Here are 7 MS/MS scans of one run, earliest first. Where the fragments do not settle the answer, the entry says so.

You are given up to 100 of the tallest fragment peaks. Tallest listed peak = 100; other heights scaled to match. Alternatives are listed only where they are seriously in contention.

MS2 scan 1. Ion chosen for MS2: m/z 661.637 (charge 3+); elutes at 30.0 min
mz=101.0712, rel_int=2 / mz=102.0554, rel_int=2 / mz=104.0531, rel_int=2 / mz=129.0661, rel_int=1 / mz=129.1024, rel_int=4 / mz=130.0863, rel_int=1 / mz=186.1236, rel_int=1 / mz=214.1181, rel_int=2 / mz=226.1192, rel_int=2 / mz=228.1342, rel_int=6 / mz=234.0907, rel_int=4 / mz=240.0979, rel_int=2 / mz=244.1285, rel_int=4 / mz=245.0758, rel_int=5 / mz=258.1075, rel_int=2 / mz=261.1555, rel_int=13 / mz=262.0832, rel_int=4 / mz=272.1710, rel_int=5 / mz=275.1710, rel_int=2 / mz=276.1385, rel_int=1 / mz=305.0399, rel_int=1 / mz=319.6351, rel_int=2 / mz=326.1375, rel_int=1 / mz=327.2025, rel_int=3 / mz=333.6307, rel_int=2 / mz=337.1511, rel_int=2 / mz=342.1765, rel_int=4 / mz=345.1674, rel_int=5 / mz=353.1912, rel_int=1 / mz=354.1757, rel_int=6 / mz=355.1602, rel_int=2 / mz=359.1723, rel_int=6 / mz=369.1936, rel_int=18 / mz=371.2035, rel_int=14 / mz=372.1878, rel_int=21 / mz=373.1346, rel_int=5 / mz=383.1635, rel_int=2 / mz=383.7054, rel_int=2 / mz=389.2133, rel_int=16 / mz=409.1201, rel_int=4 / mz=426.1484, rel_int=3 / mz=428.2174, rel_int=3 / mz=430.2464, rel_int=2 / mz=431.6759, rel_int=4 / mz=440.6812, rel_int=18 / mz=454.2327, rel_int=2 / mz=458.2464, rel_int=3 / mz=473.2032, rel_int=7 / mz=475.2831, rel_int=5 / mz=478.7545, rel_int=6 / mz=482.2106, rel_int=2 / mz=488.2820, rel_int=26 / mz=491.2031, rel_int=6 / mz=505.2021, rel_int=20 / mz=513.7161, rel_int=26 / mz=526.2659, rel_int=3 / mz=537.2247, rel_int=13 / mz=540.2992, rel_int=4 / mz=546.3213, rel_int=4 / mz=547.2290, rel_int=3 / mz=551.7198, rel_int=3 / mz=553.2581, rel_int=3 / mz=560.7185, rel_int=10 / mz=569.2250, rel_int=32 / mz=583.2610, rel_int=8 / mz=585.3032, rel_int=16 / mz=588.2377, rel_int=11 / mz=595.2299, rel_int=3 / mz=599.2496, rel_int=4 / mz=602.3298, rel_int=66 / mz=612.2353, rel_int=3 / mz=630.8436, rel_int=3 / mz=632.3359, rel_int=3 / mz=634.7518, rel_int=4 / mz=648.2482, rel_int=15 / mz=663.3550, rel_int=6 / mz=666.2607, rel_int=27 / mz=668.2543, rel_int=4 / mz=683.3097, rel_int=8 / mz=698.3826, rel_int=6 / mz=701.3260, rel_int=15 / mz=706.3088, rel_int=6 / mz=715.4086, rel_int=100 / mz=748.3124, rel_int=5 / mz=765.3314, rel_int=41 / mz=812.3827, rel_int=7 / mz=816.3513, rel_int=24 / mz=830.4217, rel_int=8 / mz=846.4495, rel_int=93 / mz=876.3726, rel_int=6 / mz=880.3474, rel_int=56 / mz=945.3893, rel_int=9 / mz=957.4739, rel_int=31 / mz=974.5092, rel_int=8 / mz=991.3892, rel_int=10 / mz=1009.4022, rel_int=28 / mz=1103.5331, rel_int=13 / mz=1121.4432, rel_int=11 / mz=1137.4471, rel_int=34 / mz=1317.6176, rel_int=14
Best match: (+43.01)-MSM(+15.99)KEVDEQMLNVQNK
ID confidence: low
Other candidates: (+43.01)-M(+15.99)SMKEVDEQMLNVQNK (very low)
Assigned peaks for the first candidate: 261.1555 y2; 389.2133 y3; 488.2820 y4; 602.3298 y5; 715.4086 y6; 846.4495 y7; 974.5092 y8; 1103.5331 y9; 262.0832 b2; 409.1201 b3; 537.2247 b4; 666.2607 b5; 333.6307 b5^2; 765.3314 b6; 383.1635 b6^2; 880.3474 b7; 440.6812 b7^2; 1009.4022 b8; 505.2021 b8^2; 1137.4471 b9; 569.2250 b9^2; 634.7518 b10^2; 748.3124 b12^2; 129.1024 y1-H2O; 130.0863 y1-NH3; 244.1285 y2-NH3; 371.2035 y3-H2O; 372.1878 y3-NH3; 585.3032 y5-NH3; 698.3826 y6-NH3; 957.4739 y8-NH3; 648.2482 b5-H2O; 701.3260 b6-CH4SO; 816.3513 b7-CH4SO; 431.6759 b7-H2O^2; 991.3892 b8-H2O; 560.7185 b9-NH3^2; 234.0907 a2; 186.1236 internal-NV-CO; 214.1181 internal-NV; 228.1342 internal-LN; 240.0979 internal-EQ-H2O; 245.0758 internal-DE; 258.1075 internal-EQ; 276.1385 internal-M(+15.99)K; 327.2025 internal-LNV; 342.1765 internal-NVQ; 359.1723 internal-MLN; 373.1346 internal-DEQ; 101.0712 Imm-Q; 102.0554 Imm-E; 104.0531 Imm-M

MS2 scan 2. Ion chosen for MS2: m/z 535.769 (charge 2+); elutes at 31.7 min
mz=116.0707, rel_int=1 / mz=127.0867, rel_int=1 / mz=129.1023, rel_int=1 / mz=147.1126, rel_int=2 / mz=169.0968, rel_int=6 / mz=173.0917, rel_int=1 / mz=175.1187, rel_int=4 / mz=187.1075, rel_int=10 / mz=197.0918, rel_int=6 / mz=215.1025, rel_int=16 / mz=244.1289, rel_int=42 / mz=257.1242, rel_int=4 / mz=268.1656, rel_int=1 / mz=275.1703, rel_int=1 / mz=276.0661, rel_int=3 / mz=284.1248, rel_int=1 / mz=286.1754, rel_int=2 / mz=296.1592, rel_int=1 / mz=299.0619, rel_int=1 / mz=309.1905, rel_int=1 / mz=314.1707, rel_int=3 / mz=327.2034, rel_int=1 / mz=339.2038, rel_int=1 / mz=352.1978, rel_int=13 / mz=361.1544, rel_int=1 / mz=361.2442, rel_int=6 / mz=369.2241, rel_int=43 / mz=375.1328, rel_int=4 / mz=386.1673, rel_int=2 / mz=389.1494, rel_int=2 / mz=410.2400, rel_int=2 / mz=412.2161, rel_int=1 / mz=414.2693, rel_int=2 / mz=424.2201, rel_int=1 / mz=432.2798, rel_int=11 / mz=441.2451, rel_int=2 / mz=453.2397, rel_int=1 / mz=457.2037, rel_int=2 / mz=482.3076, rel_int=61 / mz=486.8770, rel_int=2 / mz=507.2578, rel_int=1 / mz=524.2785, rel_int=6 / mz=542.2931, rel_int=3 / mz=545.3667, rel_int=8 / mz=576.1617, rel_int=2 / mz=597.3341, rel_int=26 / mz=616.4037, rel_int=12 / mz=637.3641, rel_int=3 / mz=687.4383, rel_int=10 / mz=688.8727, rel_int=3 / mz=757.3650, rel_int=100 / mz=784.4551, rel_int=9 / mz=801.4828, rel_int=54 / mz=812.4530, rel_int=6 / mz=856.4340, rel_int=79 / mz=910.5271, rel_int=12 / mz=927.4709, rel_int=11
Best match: not identified

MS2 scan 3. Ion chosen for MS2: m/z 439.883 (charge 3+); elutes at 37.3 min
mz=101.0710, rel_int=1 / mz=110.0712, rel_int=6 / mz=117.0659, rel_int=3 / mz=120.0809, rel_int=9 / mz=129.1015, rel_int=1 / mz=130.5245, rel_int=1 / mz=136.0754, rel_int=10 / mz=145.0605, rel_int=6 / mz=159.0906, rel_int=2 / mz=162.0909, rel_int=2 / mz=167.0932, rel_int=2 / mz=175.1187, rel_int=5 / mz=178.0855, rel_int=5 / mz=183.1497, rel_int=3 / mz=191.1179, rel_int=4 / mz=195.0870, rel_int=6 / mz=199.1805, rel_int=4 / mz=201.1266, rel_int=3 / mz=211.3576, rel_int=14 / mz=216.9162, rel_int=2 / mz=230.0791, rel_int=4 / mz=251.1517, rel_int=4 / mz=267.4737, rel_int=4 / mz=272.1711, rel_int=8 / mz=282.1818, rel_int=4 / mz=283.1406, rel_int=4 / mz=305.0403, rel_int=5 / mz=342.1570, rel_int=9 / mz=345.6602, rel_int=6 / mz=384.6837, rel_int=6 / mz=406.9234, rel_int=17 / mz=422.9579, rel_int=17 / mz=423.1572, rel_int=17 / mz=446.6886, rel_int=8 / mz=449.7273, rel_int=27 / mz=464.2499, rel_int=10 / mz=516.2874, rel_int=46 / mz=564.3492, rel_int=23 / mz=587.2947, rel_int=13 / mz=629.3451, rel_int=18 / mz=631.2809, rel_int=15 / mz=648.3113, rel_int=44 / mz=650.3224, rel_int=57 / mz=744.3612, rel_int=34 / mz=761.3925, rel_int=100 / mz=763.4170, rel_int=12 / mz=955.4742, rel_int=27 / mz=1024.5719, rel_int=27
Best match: SGAFGHLFRPDN
ID confidence: high
Assigned peaks: 648.3113 y5; 761.3925 y6; 449.7273 y7^2; 955.4742 y8; 587.2947 y10^2; 145.0605 b2; 230.0791 y2-H2O; 631.2809 y5-NH3; 744.3612 y6-NH3; 117.0659 a2; 167.0932 internal-GH-CO; 195.0870 internal-GH; 251.1517 internal-HL; 342.1570 internal-FGH; 110.0712 Imm-H; 120.0809 Imm-F

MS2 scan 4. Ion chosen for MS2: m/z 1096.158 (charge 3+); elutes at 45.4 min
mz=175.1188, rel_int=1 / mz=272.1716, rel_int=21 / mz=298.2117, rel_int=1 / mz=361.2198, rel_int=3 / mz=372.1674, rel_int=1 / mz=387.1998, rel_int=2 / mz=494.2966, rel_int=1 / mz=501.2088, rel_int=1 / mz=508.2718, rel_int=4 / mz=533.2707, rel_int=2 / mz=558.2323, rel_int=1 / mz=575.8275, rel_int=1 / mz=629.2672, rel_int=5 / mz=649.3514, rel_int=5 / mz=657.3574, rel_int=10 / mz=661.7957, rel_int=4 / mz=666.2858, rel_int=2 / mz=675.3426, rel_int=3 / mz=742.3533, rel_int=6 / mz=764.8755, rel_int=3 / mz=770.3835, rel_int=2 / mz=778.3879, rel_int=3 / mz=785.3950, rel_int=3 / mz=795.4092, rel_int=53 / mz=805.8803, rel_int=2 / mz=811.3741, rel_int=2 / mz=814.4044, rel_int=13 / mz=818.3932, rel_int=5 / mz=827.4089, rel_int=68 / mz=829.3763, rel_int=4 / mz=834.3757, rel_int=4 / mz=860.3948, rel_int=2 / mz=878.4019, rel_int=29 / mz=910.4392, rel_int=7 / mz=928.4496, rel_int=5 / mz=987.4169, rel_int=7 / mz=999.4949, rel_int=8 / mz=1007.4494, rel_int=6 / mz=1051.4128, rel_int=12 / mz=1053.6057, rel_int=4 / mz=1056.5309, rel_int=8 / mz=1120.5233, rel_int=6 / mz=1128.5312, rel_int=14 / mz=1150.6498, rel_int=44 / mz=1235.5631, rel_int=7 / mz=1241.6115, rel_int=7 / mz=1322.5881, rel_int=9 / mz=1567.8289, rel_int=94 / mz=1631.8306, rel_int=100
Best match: AYHEQLSVAEITSSC(+57.02)FEPN(+0.98)SQMVKC(+57.02)DPR isolated at M+2
ID confidence: high
Assigned peaks: 175.1188 y1; 272.1716 y2; 387.1998 y3; 1120.5233 y9; 1235.5631 y10; 372.1674 b3; 501.2088 b4; 629.2672 b5; 742.3533 b6; 829.3763 b7; 928.4496 b8; 999.4949 b9; 1128.5312 b10; 1241.6115 b11; 811.3741 b7-H2O; 910.4392 b8-H2O

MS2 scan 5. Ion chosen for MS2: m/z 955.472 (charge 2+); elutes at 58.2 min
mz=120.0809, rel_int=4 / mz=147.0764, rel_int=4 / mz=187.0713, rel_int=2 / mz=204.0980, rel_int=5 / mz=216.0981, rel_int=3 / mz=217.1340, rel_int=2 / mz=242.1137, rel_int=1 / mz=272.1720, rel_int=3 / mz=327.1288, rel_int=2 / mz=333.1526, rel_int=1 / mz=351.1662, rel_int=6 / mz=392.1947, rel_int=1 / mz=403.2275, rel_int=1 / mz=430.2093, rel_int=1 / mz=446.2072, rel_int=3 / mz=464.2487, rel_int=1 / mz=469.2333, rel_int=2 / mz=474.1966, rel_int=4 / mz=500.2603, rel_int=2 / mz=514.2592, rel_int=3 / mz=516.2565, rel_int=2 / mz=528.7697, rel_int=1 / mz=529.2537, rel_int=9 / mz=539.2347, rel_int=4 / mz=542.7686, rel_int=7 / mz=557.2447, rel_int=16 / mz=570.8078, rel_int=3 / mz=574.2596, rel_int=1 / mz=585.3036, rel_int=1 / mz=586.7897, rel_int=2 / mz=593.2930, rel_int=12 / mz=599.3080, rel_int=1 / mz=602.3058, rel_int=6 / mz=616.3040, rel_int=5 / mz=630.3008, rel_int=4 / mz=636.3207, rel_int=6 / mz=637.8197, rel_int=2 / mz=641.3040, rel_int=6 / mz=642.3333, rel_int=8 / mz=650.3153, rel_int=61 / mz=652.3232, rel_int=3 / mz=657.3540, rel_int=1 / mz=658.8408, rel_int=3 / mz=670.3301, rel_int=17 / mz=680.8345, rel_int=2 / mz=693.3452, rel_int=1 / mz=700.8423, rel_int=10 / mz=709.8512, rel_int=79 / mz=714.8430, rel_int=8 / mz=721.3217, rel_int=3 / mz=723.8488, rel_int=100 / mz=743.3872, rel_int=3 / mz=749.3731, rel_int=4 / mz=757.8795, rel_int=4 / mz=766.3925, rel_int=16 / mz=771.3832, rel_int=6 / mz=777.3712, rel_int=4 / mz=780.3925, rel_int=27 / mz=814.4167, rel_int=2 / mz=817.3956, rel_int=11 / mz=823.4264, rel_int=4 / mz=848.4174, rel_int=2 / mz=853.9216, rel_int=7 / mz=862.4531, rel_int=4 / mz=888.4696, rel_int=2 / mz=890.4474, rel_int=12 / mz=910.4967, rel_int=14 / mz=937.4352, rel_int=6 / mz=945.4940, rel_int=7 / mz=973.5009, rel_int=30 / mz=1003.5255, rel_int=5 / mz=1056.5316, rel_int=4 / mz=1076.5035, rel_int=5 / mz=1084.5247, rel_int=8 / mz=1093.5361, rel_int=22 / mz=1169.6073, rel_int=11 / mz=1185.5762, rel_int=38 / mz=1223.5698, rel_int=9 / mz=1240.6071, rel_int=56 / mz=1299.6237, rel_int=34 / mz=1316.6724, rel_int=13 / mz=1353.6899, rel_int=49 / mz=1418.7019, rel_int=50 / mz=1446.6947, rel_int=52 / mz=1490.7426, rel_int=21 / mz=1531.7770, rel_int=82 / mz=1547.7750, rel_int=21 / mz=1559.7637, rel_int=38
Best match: SGAFGHLFRPDNFIFGQ
ID confidence: very high
Assigned peaks: 147.0764 y1; 204.0980 y2; 351.1662 y3; 464.2487 y4; 937.4352 y8; 1093.5361 y9; 1240.6071 y10; 1353.6899 y11; 1490.7426 y12; 1547.7750 y13; 216.0981 b3; 557.2447 b6; 670.3301 b7; 817.3956 b8; 973.5009 b9; 1185.5762 b11; 593.2930 b11^2; 1299.6237 b12; 650.3153 b12^2; 1446.6947 b13; 723.8488 b13^2; 1559.7637 b14; 780.3925 b14^2; 853.9216 b15^2; 187.0713 y2-NH3; 333.1526 y3-H2O; 1076.5035 y9-NH3; 1223.5698 y10-NH3; 539.2347 b6-H2O; 652.3232 b7-H2O; 641.3040 b12-H2O^2; 714.8430 b13-H2O^2; 771.3832 b14-H2O^2; 529.2537 a6; 642.3333 a7; 1418.7019 a13; 1531.7770 a14; 327.1288 internal-PDN; 474.1966 internal-PDNF; 516.2565 internal-FRPD; 120.0809 Imm-F

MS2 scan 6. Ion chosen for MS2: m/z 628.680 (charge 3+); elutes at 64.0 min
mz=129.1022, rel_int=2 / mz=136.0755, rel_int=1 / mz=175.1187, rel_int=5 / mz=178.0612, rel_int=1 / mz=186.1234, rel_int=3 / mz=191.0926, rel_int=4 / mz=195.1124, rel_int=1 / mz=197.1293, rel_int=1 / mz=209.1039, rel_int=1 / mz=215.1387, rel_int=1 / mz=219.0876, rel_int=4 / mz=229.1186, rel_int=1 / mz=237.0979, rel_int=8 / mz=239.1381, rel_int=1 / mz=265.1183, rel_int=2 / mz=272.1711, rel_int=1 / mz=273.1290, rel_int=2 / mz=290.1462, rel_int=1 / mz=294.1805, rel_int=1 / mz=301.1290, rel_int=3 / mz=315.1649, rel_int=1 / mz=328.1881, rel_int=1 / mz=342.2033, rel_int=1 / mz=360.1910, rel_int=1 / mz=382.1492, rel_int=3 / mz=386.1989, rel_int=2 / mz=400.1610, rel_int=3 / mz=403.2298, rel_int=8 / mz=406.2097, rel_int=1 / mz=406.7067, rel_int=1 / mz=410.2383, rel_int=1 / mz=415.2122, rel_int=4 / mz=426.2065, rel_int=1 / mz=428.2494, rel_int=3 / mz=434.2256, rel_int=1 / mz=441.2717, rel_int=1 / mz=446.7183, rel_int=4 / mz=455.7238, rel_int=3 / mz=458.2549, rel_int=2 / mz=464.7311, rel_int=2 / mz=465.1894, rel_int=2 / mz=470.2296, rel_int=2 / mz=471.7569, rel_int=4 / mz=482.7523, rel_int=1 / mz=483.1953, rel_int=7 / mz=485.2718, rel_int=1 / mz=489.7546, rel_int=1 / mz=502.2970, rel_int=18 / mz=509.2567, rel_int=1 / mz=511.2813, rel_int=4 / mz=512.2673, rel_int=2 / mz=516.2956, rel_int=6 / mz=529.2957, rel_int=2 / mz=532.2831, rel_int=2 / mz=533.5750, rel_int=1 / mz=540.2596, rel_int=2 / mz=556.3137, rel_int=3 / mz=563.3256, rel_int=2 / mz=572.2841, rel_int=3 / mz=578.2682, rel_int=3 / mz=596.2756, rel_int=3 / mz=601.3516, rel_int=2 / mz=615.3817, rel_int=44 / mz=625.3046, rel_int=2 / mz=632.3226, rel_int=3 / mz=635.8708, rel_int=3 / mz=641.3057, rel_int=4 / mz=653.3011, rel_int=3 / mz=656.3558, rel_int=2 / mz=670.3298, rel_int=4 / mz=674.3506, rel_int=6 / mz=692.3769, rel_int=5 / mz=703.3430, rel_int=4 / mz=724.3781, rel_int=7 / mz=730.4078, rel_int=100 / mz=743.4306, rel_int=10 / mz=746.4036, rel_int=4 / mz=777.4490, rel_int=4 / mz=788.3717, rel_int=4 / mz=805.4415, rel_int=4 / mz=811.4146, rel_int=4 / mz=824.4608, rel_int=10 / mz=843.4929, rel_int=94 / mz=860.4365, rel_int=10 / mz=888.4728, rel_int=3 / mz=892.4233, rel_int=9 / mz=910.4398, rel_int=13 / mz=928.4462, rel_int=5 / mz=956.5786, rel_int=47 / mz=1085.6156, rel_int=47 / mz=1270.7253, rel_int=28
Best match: (+42.01)-GHYTIGKEIIDLVLDR
ID confidence: low
Other candidates: (+42.01)-GHYTIGKELIDLVLDR (low)
Assigned peaks for the first candidate: 175.1187 y1; 290.1462 y2; 403.2298 y3; 502.2970 y4; 615.3817 y5; 730.4078 y6; 843.4929 y7; 956.5786 y8; 1085.6156 y9; 1270.7253 y11; 635.8708 y11^2; 824.4608 y14^2; 237.0979 b2; 400.1610 b3; 928.4462 b8; 464.7311 b8^2; 386.1989 y3-NH3; 485.2718 y4-NH3; 219.0876 b2-H2O; 382.1492 b3-H2O; 483.1953 b4-H2O; 653.3011 b6-H2O; 910.4398 b8-H2O; 455.7238 b8-H2O^2; 512.2673 b9-H2O^2; 209.1039 a2; 186.1234 internal-GK; 197.1293 internal-TI-H2O; 215.1387 internal-TI; 229.1186 internal-ID; 265.1183 internal-YT; 301.1290 internal-HY; 315.1649 internal-GKE; 328.1881 internal-DLV; 342.2033 internal-IID; 428.2494 internal-IGKE; 441.2717 internal-IDLV; 136.0755 Imm-Y

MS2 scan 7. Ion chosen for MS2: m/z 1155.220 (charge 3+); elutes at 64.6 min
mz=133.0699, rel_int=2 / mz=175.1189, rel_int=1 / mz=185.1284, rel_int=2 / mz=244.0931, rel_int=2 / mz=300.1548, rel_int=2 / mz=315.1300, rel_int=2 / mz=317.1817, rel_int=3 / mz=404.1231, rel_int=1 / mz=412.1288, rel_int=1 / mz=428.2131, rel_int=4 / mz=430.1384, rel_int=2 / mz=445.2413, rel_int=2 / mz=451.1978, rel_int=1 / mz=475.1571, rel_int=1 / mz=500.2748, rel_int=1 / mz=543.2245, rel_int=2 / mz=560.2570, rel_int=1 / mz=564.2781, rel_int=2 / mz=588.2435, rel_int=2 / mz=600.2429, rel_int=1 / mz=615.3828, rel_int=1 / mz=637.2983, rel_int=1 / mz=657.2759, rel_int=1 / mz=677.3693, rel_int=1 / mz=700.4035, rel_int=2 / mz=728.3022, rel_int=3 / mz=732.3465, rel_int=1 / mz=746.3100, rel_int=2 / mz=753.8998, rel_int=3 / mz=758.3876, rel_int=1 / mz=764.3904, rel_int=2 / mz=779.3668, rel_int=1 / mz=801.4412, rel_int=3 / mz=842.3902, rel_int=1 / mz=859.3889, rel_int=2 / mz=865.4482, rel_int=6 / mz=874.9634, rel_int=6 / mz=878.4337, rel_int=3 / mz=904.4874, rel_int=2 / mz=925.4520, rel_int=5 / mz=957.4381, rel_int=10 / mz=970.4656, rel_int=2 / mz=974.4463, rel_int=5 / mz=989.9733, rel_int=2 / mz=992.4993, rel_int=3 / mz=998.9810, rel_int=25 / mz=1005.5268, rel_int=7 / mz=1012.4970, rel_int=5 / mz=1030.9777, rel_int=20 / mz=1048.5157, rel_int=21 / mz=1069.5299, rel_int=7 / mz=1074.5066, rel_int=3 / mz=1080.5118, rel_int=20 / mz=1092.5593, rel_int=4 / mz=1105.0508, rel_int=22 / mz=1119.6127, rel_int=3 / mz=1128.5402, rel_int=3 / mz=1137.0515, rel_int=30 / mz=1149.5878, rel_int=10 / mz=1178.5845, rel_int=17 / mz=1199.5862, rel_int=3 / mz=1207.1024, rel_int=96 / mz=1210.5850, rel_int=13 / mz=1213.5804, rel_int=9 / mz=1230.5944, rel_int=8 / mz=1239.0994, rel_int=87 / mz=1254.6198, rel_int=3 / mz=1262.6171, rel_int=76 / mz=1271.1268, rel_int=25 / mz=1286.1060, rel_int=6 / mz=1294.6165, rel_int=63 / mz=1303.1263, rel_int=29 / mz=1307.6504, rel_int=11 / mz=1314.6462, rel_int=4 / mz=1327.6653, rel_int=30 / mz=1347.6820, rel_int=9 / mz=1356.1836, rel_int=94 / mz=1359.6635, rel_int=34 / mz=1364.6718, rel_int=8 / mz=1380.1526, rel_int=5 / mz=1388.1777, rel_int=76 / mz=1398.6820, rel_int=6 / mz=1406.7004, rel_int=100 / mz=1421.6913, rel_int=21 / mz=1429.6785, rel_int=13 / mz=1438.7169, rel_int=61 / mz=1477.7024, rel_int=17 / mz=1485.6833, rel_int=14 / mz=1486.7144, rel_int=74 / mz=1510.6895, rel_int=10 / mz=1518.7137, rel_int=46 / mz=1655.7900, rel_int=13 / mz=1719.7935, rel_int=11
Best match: LADQC(+57.02)TGLQGFLVFH(+57.02)SFGGGTGSGFTSLLM(+15.99)ER
ID confidence: high
Assigned peaks: 175.1189 y1; 451.1978 y3; 564.2781 y4; 677.3693 y5; 764.3904 y6; 865.4482 y7; 1012.4970 y8; 1069.5299 y9; 1213.5804 y11; 1314.6462 y12; 1485.6833 y15; 1719.7935 y17; 957.4381 y18^2; 1030.9777 y19^2; 1080.5118 y20^2; 1137.0515 y21^2; 1210.5850 y22^2; 1239.0994 y23^2; 1303.1263 y24^2; 1359.6635 y25^2; 1388.1777 y26^2; 1438.7169 y27^2; 1518.7137 y28^2; 185.1284 b2; 300.1548 b3; 428.2131 b4; 588.2435 b5; 746.3100 b7; 859.3889 b8; 989.9733 b17^2; 801.4412 y7-CH4SO; 1005.5268 y9-CH4SO; 1092.5593 y10-CH4SO; 1149.5878 y11-CH4SO; 1307.6504 y13-CH4SO; 1364.6718 y14-CH4SO; 1421.6913 y15-CH4SO; 1655.7900 y17-CH4SO; 998.9810 y19-CH4SO^2; 1048.5157 y20-CH4SO^2; 1105.0508 y21-CH4SO^2; 1128.5402 y21-NH3^2; 1178.5845 y22-CH4SO^2; 1207.1024 y23-CH4SO^2; 1230.5944 y23-NH3^2; 1271.1268 y24-CH4SO^2; 1294.6165 y24-NH3^2; 1327.6653 y25-CH4SO^2; 1356.1836 y26-CH4SO^2; 1406.7004 y27-CH4SO^2; 1429.6785 y27-H2O^2; 1486.7144 y28-CH4SO^2; 728.3022 b7-H2O; 244.0931 internal-DQ; 315.1300 internal-ADQ; 404.1231 internal-DQC(+57.02); 475.1571 internal-ADQC(+57.02)

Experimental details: Sampled organism(s): Bos taurus. The study examines whether GDP-tubulin can assemble into microtubules. Proteomics compares the protein content of tubulin purified from bovine brain (Total) with microtubules grown from stable GMPCPP seeds in the presence of GDP-tubulin or GTP-tubulin. Recorded for this sample: material: purified brain tubulin; treatment: none (purified tubulin). The digesting enzyme was trypsin. Data acquired on Q Exactive HF.